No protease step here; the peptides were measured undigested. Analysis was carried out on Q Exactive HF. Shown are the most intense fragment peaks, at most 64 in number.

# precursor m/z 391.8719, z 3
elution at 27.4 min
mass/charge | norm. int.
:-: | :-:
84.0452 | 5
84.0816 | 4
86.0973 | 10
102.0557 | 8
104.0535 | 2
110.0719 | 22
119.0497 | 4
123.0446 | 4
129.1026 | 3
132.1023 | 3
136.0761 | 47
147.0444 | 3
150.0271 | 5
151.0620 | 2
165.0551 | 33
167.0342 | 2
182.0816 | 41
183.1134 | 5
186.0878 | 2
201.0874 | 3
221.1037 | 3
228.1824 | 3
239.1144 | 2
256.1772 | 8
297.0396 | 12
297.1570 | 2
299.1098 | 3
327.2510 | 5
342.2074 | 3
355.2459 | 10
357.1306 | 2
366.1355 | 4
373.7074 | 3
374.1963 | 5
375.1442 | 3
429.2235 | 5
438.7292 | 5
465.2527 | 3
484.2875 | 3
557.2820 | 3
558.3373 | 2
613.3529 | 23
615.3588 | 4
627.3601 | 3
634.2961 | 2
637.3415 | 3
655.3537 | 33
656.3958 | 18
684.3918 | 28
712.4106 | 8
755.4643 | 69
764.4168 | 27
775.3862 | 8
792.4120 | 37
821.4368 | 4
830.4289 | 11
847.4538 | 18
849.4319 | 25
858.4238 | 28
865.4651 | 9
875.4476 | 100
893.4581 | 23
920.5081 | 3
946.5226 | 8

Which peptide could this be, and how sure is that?
RVVEGNHTVY (confidence 0.99)

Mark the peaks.
E-H2O immonium: 84.0452
E immonium: 102.0557
H immonium: 110.0719
Y immonium: 136.0761
y1: 182.0816
int. HT-H2O: 221.1037
a2: 228.1824
int. HT: 239.1144
b2: 256.1772
a3: 327.2510
b3: 355.2459
b4: 484.2875
a6: 627.3601
b6-H2O: 637.3415
b6: 655.3537
a7: 764.4168
b7-NH3: 775.3862
b7: 792.4120
a8: 865.4651
b8-H2O: 875.4476
b8: 893.4581

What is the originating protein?
Cytohesin-1 (CYTH1, Q15438), residues 346 to 355.